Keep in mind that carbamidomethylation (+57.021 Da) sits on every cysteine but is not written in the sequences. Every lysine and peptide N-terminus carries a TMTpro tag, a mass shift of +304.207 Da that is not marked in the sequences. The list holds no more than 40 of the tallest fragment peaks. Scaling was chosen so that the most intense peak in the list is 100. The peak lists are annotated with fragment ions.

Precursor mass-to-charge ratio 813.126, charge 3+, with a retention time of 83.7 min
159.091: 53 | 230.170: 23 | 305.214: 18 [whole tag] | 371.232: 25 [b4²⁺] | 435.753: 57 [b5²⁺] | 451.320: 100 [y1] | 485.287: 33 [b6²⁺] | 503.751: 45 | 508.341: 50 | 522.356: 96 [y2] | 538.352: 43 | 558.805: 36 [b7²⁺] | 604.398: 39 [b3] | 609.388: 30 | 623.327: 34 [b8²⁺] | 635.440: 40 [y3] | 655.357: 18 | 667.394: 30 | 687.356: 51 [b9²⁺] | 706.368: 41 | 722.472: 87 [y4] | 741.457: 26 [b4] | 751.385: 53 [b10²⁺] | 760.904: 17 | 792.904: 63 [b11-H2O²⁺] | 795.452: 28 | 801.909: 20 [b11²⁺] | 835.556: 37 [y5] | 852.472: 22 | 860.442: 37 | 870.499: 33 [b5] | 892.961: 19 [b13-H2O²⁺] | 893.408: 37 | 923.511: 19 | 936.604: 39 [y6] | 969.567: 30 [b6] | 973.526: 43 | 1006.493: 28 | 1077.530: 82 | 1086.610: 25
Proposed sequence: SVLHEVM[+15.9949]EQQTLSIAK
Conf.: very high
Not ruled out: nothing close
Modified residues: oxidation on M7 | Theoretical neutral mass: 2436.3543 Da | Intensity explained: 58% | Bond coverage: 13 of 15 | Source protein: DNA replication licensing factor MCM4 (MCM4, P33991) | Organism: Homo sapiens | Precursor neutral mass: 2436.356 Da

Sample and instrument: The sample under study is from Homo sapiens. Sample conditions: strain: GSC456; material: glioblastoma stem cells; health: glioblastoma; fraction: 04. Proteins were digested with trypsin. Run on Orbitrap Fusion Lumos, fragmented with HCD.